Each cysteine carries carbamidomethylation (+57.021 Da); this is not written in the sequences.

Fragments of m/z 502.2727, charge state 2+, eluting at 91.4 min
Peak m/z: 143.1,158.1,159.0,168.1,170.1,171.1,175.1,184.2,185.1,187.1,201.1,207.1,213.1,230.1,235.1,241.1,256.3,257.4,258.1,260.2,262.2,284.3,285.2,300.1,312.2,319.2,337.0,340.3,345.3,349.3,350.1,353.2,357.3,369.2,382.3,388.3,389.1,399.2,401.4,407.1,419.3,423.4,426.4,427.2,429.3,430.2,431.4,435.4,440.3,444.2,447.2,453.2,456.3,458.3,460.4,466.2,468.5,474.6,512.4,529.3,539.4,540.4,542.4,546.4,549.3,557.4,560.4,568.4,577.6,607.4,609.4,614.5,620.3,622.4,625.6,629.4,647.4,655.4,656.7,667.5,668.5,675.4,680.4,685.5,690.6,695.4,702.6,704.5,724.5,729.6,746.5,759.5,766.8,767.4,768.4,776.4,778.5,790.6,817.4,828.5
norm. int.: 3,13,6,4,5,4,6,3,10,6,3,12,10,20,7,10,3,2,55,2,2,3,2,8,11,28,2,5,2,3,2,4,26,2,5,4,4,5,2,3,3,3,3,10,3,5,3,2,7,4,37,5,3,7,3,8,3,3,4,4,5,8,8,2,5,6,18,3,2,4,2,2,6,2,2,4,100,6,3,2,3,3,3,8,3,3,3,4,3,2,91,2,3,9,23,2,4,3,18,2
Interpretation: WAVSLQGSR
Probability correct: 0.99
Alternatives: none close
Formula: C44H70N14O13
Calculated mass: 1002.5247 Da
Matched intensity: 56%
Cleavages seen: 8 of 8
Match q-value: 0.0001
Measured neutral mass: 1002.531 Da
Matched peaks: 158.1 [y1-NH3]; 175.1 [y1]; 230.1 [a2]; 258.1 [b2]; 262.2 [y2]; 319.2 [y3]; 357.3 [b3]; 444.2 [b4]; 447.2 [y4]; 539.4 [b5-H2O]; 542.4 [y5-H2O]; 557.4 [b5]; 560.4 [y5]; 629.4 [y6-H2O]; 647.4 [y6]; 685.5 [b6]; 746.5 [y7]; 817.4 [y8]

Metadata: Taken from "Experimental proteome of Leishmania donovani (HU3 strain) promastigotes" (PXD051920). The analysed material came from Leishmania donovani. Sample details: strain: HU3; material: promastigote cells; time: mid-logarithmic growth phase; medium: RPMI with 10% fetal bovine serum and hemin. Cleavage enzyme: trypsin. Data acquired on LTQ Orbitrap Velos. Fragment tolerance: 0.5 m/z.